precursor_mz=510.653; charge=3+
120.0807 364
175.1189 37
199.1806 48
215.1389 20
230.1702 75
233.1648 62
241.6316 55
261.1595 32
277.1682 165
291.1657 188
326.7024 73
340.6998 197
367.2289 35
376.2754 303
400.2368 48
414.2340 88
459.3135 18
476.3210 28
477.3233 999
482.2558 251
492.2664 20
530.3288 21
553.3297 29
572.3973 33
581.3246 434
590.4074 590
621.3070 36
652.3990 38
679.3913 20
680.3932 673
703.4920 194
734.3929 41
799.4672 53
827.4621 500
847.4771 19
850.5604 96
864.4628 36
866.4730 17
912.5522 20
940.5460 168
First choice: [TMT6plex]-HDVVFLITK[TMT6plex] 99%
Mods: a TMT 6/10/11-plex tag on the N-terminus and a TMT 6/10/11-plex tag on K9
Chemical formula: C67[13C]8H122N14[15N]2O17
Monoisotopic mass: 1528.9383 Da
Matched intensity: 90%
Backbone bonds with an ion: 8 of 8
Protein match: Clathrin heavy chain 1 (CLTC, Q00610)
Protein's organism: Homo sapiens
Stretches of unproven order: none
What each peak is: 477.3233 y2, 680.3932 b4, 590.4074 y3, 827.4621 b5, 581.3246 b3, 120.0807 immonium F, 376.2754 y1, 482.2558 b2, 340.6998 b4²⁺, 703.4920 y4, 291.1657 b3²⁺, 940.5460 b6, 850.5604 y5, 414.2340 b5²⁺, 230.1702 tag ion, 233.1648 int FL-CO, 241.6316 b2²⁺, 799.4672 a5, 652.3990 a4, 367.2289 b1, 572.3973 y3-H2O, 261.1595 int FL, 553.3297 a3, 912.5522 a6, 215.1389 int IT, 459.3135 y2-H2O

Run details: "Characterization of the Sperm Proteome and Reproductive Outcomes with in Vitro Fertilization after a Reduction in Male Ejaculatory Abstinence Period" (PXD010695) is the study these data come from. The material is from Homo sapiens. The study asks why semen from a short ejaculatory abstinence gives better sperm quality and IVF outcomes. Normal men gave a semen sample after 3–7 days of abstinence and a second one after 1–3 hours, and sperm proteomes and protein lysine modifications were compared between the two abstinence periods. Recorded for this sample: material: sperm from semen; clinical group: normal. The enzyme used for digestion was trypsin. Instrument: Orbitrap Fusion; fragmentation: HCD.